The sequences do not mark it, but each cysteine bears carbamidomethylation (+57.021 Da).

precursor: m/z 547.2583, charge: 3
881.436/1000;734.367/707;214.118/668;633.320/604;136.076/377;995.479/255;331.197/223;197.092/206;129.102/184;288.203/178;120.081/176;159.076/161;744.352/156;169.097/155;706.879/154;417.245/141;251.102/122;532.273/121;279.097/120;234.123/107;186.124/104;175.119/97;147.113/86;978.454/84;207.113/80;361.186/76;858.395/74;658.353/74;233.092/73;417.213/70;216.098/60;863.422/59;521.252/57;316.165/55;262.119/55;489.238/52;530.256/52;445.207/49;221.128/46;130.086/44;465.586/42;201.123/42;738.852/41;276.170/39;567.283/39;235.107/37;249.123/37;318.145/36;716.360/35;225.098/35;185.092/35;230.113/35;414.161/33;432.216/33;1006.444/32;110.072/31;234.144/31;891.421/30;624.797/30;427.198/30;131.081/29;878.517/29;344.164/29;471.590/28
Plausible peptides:
#1 YDLDFKNPNSDPSK (very strong)
Modifications: none | Molecular formula: C72H106N18O26 | Share of listed intensity explained: 21% | Bond coverage: 9 of 13 | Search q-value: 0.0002 | Taxon: Phaffia rhodozyma | Order not fixed by the main ion series: F5-K6, P8-D11
Marked peaks: imm(F) (120.081), y(1)-H2O (129.102), y(1)-NH3 (130.086), imm(Y) (136.076), y(1) (147.113), y(2) (234.144), a(2) (251.102), b(2) (279.097), y(3) (331.197), y(10)++ (567.283), y(11)++ (624.797), y(13)++ (738.852), y(7) (744.352), y(8) (858.395)

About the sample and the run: Sample source (organism): Phaffia rhodozyma. The sample: strain: CBS 6938; genotype: wild type; material: cells; time: 12 h culture; extract: K-ε-GG ubiquitin remnant peptide enrichment. The digestion used trypsin. Measured on Q Exactive HF-X (HCD).